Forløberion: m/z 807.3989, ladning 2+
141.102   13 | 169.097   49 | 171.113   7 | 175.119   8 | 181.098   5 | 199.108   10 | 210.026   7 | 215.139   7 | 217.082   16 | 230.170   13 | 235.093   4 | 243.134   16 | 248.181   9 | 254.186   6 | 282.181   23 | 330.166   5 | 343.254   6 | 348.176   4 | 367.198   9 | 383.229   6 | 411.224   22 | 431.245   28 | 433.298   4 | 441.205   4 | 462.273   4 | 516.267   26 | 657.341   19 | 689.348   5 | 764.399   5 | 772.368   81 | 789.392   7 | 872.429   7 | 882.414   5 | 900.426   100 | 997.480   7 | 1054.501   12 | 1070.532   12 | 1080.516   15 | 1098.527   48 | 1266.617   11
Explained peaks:
141.10	internal-PA-CO
169.10	internal-PA
171.11	internal-PT-CO
181.10	internal-PT-H2O
199.11	internal-PT
215.14	internal-IE-CO
217.08	y2-H2O+
230.17	whole tag
235.09	y2+
243.13	internal-IE
282.18	internal-PAI
330.17	y3-H2O+
348.18	y3+
367.20	internal-PTPA
383.23	internal-TPAI
411.22	internal-PAIE
431.25	b2+
516.27	y5+
657.34	b4+
772.37	b5+
872.43	a6+
882.41	b6-H2O+
900.43	b6+
997.48	b7+
1070.53	a8+
1080.52	b8-H2O+
1098.53	b8+
1266.62	b10+
Assignment: (tmt)-SNPEDQPTPAIES
Conf.: 99%
Lower-ranked matches: none close
Modified residues: a TMT 6/10/11-plex tag on the N-terminus | Formula: C65[13C]4H109N16[15N]O27 | Monoisotopic mass: 1612.7783 Da | Precursor mass error: +3.0 ppm | Share of listed intensity explained: 88% | Organism: Mus musculus | Precursor neutral mass: 1612.783 Da | Order taken from the database: S1-N2, P3-E4, P9-A10, E12-S13

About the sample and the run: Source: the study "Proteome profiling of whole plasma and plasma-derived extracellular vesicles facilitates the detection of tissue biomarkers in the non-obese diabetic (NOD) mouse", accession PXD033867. The sample material stems from Mus musculus. Plasma from pre-diabetic NOD mice (a type 1 diabetes model) was profiled as whole depleted plasma and as plasma-derived extracellular vesicle fractions. The aim was to test whether parallel analysis increases proteome depth and helps find tissue-enriched proteins. Plasma depleted of albumin, transferrin and IgG, TMT 10-plex labelled, peptides fractionated by HiRIEF (IPG 3-10), then LC-MS/MS on Q Exactive HF. Recorded for this sample: strain: NOD; fraction: HiRIEF fraction 01. Cleavage enzyme: trypsin. Which instrument and fragmentation? Q Exactive HF and HCD.